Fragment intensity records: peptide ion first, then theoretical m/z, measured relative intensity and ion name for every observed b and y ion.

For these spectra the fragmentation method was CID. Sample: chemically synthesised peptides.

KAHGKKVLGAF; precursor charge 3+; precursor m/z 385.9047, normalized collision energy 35
166.086 500 y1
200.139 10 b2
237.123 60 y2
261.661 10 b5++
294.145 20 y3
325.708 260 b6++
337.198 30 b3
375.243 10 b7++
407.229 20 y4
410.258 50 y8++
431.785 100 b8++
460.295 70 b9++
478.787 190 y9++
495.814 999 b10++
506.297 20 y5
514.306 240 y10++
522.315 10 b5
634.392 40 y6
862.562 40 b8

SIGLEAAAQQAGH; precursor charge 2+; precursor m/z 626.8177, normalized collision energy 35
201.123 60 b2
213.098 80 y2
258.145 130 b3
284.135 160 y3
371.229 170 b4
412.194 190 y4
441.707 40 y9++
498.249 50 y10++
500.271 210 b5
526.760 390 y11++
540.253 420 y5
571.309 160 b6
583.302 50 y12++
611.290 819 y6
642.346 130 b7
682.327 759 y7
713.383 170 b8
753.364 999 y8
841.441 220 b9
882.406 799 y9
969.500 160 b10
995.490 40 y10
1040.537 170 b11
1052.512 360 y11
1097.559 70 b12

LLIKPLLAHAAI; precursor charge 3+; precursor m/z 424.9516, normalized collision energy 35
132.102 10 y1
227.175 120 b2
298.182 20 y6++
339.749 30 b6++
340.259 20 b3
396.291 40 b7++
403.250 110 y8++
411.235 80 y4
467.298 20 y9++
482.272 40 y5
500.339 20 b9++
523.840 999 y10++
535.858 50 b10++
571.376 220 b11++
580.382 210 y11++
595.356 20 y6
678.491 20 b6
805.493 50 y8

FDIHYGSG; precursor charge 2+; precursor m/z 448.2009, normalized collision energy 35
163.071 90 y2
220.093 30 y3
257.126 10 b4++
260.611 20 y5++
263.103 480 b2
317.153 20 y6++
367.169 50 b6++
374.667 60 y7++
376.187 50 b3
383.156 250 y4
410.685 679 b7++
513.246 280 b4
520.215 210 y5
633.299 999 y6
676.309 120 b5
733.330 210 b6
748.326 320 y7
820.362 80 b7

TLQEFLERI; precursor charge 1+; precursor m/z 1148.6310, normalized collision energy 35
343.198 20 b3
417.246 60 y3
472.240 60 b4
530.330 70 y4
619.309 80 b5
677.398 929 y5
732.393 60 b6
806.441 70 y6
861.435 60 b7
934.499 130 y7
1017.536 999 b8
1047.583 130 y8

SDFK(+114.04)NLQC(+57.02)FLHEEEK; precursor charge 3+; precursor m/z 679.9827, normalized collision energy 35
276.155 281 y2
336.153 62 y5++
350.135 62 b3
392.695 62 y6++
405.198 62 y3
466.230 62 y7++
534.241 187 y4
546.245 219 y8++
554.248 31 b8++
592.273 250 b4
610.274 250 y9++
627.782 31 b9++
666.816 343 y10++
671.299 531 y5
706.315 62 b5
723.838 999 y11++
752.854 62 b11++
784.384 250 y6
817.375 156 b12++
819.400 125 b6
844.907 687 y12++
881.896 375 b13++
918.441 500 y13++
931.452 187 y7
946.418 219 b14++
947.458 94 b7
975.954 31 y14++
1091.483 219 y8
1219.541 31 y9

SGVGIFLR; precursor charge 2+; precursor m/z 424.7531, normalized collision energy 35
145.061 20 b2
175.119 40 y1
244.129 250 b3
288.203 60 y2
301.151 100 b4
352.726 340 y6++
381.237 20 y7++
414.235 350 b5
435.271 609 y3
548.355 160 y4
561.303 30 b6
605.377 999 y5
674.387 30 b7
704.445 70 y6
761.467 10 y7

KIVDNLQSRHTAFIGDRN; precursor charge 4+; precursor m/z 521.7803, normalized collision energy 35
287.651 90 y5++
289.162 50 y2
361.185 140 y6++
397.891 30 b10+++
404.189 60 y3
406.237 10 b7++
431.574 260 b11+++
447.227 20 y8++
449.753 569 b8++
455.253 280 b12+++
456.282 529 b4
461.210 999 y4
467.904 20 y12+++
504.276 549 b13+++
527.804 20 b9++
541.970 230 b14+++
543.613 150 y14+++
560.978 80 b15+++
570.325 40 b5
574.294 350 y5
581.956 60 y15+++
593.807 20 y10++
596.333 90 b10++
599.320 50 b16+++
614.978 370 y16+++
637.323 120 y11++
646.857 390 b11++
651.354 50 b17+++
652.673 879 y17+++
682.376 579 b12++
683.409 190 b6
701.353 100 y12++
721.363 450 y6
755.910 739 b13++
757.895 80 y13++
792.400 30 y7
812.452 30 b14++
814.916 10 y14++
872.430 10 y15++

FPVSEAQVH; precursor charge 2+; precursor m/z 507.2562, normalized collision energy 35
156.077 60 y1
227.624 20 y4++
245.128 160 b2
255.145 30 y2
344.197 130 b3
383.204 30 y3
385.196 70 y7++
431.229 70 b4
433.722 999 y8++
454.241 120 y4
560.271 60 b5
583.283 370 y5
631.309 40 b6
670.315 629 y6
759.367 30 b7
769.384 450 y7
858.436 120 b8
866.437 60 y8

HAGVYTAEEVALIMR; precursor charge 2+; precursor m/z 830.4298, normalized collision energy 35
266.125 40 b3
306.159 40 y2
365.193 180 b4
419.243 60 y3
528.257 160 b5
529.251 40 b10++
532.328 100 y4
564.770 10 b11++
603.365 150 y5
621.312 10 b12++
629.304 70 b6
697.871 20 y12++
700.341 110 b7
702.433 160 y6
761.900 30 y14++
958.427 100 b9
960.518 260 y8
1031.555 360 y9
1057.495 110 b10
1128.532 100 b11
1132.603 559 y10
1241.616 100 b12
1295.666 959 y11
1354.700 80 b13
1394.735 140 y12
1451.756 999 y13
1485.741 40 b14
1522.793 190 y14

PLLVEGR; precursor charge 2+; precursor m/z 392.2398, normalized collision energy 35
211.144 360 b2
232.140 120 y2
324.228 170 b3
361.183 130 y3
423.297 40 b4
460.251 330 y4
552.339 50 b5
573.336 999 y5
686.420 120 y6

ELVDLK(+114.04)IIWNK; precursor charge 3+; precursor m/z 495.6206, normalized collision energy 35
243.134 70 b2
261.156 50 y2
280.663 230 y4++
337.205 250 y5++
406.729 20 b6++
447.235 999 y3
457.229 10 b4
458.274 230 y6++
463.271 20 b7++
514.816 60 y7++
519.813 10 b8++
560.319 789 y4
570.313 40 b5
572.330 270 y8++
621.864 140 y9++
673.403 370 y5

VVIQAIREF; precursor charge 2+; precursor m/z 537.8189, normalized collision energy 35
166.086 370 y1
199.144 170 b2
295.129 60 y2
312.228 110 b3
382.208 20 y6++
390.758 100 b7++
438.751 669 y7++
440.287 250 b4
451.230 310 y3
455.279 999 b8++
488.285 10 y8++
511.324 250 b5
564.314 290 y4
624.408 190 b6
635.351 320 y5
763.410 330 y6
780.509 290 b7
876.494 360 y7
909.552 769 b8